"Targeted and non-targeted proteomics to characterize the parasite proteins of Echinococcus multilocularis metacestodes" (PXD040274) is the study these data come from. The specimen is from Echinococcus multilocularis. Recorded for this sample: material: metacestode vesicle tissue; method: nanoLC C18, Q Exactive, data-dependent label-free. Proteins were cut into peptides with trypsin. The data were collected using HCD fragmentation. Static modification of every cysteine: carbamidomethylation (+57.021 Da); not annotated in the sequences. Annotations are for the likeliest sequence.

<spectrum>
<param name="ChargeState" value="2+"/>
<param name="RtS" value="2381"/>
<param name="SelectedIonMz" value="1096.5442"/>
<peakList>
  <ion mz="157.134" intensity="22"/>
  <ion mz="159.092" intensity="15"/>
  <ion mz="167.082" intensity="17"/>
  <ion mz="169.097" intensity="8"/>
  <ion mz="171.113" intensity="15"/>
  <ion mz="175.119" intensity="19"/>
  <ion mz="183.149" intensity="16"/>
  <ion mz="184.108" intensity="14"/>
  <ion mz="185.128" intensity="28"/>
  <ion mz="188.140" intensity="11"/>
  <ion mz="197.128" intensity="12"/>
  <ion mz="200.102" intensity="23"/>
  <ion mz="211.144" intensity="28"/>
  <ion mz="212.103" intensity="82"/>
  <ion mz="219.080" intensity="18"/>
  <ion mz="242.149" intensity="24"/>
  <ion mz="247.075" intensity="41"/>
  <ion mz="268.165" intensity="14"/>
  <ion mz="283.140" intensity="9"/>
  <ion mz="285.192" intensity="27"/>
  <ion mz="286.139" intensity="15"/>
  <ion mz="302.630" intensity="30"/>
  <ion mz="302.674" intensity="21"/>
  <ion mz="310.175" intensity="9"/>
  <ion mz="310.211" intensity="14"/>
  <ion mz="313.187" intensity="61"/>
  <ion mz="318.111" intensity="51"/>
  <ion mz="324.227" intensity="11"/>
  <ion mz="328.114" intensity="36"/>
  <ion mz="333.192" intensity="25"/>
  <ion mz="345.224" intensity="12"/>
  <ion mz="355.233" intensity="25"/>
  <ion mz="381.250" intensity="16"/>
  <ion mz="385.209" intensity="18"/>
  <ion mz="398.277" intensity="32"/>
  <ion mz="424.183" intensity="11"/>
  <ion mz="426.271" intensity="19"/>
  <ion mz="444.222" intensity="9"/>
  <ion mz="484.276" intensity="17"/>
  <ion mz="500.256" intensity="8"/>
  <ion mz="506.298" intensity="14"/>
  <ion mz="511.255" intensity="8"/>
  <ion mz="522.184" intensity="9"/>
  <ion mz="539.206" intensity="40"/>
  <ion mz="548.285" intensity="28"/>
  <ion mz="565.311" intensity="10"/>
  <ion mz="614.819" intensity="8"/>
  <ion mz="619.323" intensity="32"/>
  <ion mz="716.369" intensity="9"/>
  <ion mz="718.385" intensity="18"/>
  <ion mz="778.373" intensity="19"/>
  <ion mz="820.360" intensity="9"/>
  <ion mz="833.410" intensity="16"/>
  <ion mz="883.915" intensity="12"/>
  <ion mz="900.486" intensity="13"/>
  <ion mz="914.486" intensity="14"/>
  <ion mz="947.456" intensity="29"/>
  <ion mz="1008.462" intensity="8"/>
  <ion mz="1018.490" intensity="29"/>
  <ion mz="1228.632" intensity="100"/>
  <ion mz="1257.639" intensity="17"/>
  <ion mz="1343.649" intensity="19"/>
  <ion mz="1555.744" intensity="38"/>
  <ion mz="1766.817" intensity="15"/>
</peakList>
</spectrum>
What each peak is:
mz,ion
333.19,y(2) +WK
548.29,y(4) +SQ
619.32,y(5) +A
718.39,y(6) +V
833.41,y(7) +D
947.46,y(8) +N
1018.49,y(9) +A
1228.63,y(11) +PL
614.82,y(11)^2
1343.65,y(12) +D
1555.74,y(14) +PD
778.37,y(14)^2
1766.82,y(16) +PN
883.92,y(16)^2
185.13,b(2) +AL
355.23,b(4) +LG
426.27,b(5) +A
444.22,y(3)-NH3
157.13,a(2)
398.28,a(5)
242.15,LGA internal
283.14,APN internal
286.14,DVA internal
328.11,PDD internal
424.18,PNPD internal
539.21,PNPDD internal
159.09,immonium W
Peptide matches:
- ALLGAPNPDDPLANDVASQWK (probable)
Modified residues: none; Calculated mass: 2191.0909 Da; Mass error: -7.8 ppm; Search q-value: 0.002; Order not shown by the fragments: A1-L2, L3-G4, P6-N7, P8-D9, P11-L12, S18-Q19, W20-K21